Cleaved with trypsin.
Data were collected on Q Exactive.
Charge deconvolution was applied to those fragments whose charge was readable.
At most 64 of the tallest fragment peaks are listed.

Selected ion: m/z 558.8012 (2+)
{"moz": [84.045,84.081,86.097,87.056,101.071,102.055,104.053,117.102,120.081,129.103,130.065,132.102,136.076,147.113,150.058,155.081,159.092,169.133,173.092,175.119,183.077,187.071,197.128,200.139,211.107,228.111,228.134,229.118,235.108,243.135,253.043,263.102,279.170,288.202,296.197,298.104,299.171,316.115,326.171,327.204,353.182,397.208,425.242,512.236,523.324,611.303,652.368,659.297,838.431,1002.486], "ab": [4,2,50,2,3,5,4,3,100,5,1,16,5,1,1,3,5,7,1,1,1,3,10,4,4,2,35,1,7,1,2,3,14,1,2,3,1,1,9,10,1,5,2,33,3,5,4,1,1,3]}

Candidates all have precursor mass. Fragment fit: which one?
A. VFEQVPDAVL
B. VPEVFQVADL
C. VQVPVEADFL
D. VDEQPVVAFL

C (VQVPVEADFL). Match counts for b and y ions: 1 for A, 4 for B, 7 for C and 3 for D.

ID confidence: near certain
Fragment ions: 84.05 is Imm-E-18; 86.10 is Imm-L/I; 101.07 is Imm-Q; 102.06 is Imm-E; 120.08 is Imm-F; 132.10 is y1; 169.13 is internal VP-28; 187.07 is internal AD; 197.13 is internal VP; 200.14 is a2; 211.11 is b2-17; 228.13 is b2; 229.12 is internal VE; 235.11 is internal DF-28; 263.10 is internal DF; 279.17 is y2; 296.20 is internal VPV; 298.10 is internal EAD-18; 316.12 is internal EAD; 326.17 is internal PVE; 327.20 is b3; 397.21 is internal PVEA; 425.24 is internal VPVE; 512.24 is internal PVEAD; 523.32 is b5; 652.37 is b6; 838.43 is b8